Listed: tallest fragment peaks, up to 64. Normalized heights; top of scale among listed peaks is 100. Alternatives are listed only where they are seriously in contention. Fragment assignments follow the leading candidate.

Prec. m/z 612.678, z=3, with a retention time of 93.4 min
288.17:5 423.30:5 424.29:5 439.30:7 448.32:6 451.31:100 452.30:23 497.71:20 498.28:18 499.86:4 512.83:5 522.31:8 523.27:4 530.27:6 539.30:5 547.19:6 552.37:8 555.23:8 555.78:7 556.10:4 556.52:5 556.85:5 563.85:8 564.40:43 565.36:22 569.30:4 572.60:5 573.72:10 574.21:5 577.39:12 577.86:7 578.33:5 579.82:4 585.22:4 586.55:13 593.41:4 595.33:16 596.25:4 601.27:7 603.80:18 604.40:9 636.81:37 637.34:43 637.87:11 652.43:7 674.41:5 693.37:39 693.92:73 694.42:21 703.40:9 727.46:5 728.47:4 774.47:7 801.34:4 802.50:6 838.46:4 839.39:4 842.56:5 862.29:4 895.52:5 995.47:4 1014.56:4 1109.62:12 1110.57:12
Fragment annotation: 451.31 [y1 +K(tmtpro)], 564.40 [y2 +L], 727.46 [y3 +Y], 842.56 [y4 +D], 499.86 [y6(2+) +GV], 652.43 [b3 +(tmtpro)-FAE], 838.46 [b4 +W], 895.52 [b5 +G], 448.32 [b5(2+)], 497.71 [b6(2+) +V], 1109.62 [b7 +D], 636.81 [b8(2+) +Y], 693.37 [b9(2+) or y9(2+)], 565.36 [y2+i]
Call: (tmtpro)-FAEWGVDYLK(tmtpro) [secure]
Modified residues: a TMTpro tag on the N-terminus and a TMTpro tag on K10
Explained intensity: 39%
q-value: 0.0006
Specificity: one end was not made by the enzyme

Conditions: The sample under study is from Streptomyces formicae. The enzyme used for digestion was trypsin. Fragmentation was carried out by CID, with Orbitrap Eclipse as the instrument. Low-resolution MS/MS; allow 0.5 m/z on fragment masses.